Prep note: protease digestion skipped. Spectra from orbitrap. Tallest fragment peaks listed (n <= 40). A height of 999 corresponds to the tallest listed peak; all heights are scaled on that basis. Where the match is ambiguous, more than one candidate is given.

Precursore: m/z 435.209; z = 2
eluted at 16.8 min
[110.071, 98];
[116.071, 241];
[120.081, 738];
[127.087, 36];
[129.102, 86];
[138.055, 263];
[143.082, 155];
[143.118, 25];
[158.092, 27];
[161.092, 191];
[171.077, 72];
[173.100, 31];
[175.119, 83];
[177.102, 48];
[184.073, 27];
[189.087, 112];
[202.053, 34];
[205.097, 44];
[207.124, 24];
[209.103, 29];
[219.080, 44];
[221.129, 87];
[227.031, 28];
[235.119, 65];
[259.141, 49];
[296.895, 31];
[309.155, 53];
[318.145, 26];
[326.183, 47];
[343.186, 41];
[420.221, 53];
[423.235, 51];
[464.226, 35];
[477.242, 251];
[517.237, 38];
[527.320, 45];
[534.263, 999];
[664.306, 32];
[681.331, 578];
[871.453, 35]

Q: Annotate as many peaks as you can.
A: 175.119 (y(1)), 420.221 (y(4)), 477.242 (y(5)), 534.263 (y(6)), 681.331 (y(7)), 189.087 (b(2)), 158.092 (y(1)-NH3), 259.141 (y(2)-NH3), 517.237 (y(6)-NH3), 664.306 (y(7)-NH3), 171.077 (b(2)-H2O), 318.145 (b(3)-H2O), 161.092 (a(2)), 177.102 (int. FG-CO), 205.097 (int. FG), 120.081 (Imm-F)

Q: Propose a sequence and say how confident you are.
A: STFGGGSTR, confident, 98%

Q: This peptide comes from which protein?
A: Keratin, type I cytoskeletal 15 (KRT15, P19012), residues 11 to 19.

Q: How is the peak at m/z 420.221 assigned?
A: The ion at m/z 420.221 is y(4), corresponding to the last 4 residues (GSTR), charge 1+.

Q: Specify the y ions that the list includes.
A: y1, y4, y5, y6 and y7.